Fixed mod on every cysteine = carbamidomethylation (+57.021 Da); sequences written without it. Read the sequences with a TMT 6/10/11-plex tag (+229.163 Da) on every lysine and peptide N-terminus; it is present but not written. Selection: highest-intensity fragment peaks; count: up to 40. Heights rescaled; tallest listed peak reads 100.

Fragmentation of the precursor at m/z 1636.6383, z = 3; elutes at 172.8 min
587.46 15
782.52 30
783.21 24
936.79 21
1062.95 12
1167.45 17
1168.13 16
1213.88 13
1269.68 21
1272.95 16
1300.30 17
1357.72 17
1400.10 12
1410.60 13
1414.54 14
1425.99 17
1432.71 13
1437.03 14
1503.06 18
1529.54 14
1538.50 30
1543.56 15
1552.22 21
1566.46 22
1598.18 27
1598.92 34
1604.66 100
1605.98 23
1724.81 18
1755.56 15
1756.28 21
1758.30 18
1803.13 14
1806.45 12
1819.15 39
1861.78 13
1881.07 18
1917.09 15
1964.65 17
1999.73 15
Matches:
1. KEDS[+79.9663]DEDEDEEDEDDS[+79.9663]DEDEDDEEEDEFEPPIVK	60%
Observed mass: 4906.893 Da
Fragment annotation:
587.46 15 b1
782.52 30 y5
783.21 24 unassigned
936.79 21 unassigned
1062.95 12 unassigned
1167.45 17 b15(2+)
1168.13 16 unassigned
1213.88 13 unassigned
1269.68 21 unassigned
1272.95 16 unassigned
1300.30 17 unassigned
1357.72 17 b7
1400.10 12 unassigned
1410.60 13 unassigned
1414.54 14 unassigned
1425.99 17 unassigned
1432.71 13 unassigned
1437.03 14 unassigned
1503.06 18 unassigned
1529.54 14 unassigned
1538.50 30 unassigned
1543.56 15 b21-H2O(2+)
1552.22 21 unassigned
1566.46 22 unassigned
1598.18 27 unassigned
1598.92 34 unassigned
1604.66 100 unassigned
1605.98 23 unassigned
1724.81 18 unassigned
1755.56 15 unassigned
1756.28 21 unassigned
1758.30 18 unassigned
1803.13 14 unassigned
1806.45 12 unassigned
1819.15 39 unassigned
1861.78 13 unassigned
1881.07 18 unassigned
1917.09 15 b27-NH3(2+) or b27-H2O(2+)
1964.65 17 unassigned
1999.73 15 unassigned

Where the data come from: The origin of the sample is Mus musculus. The sample was digested using trypsin. Acquisition: CID on Orbitrap Fusion. The fragment scans are low resolution (about ±0.5 m/z).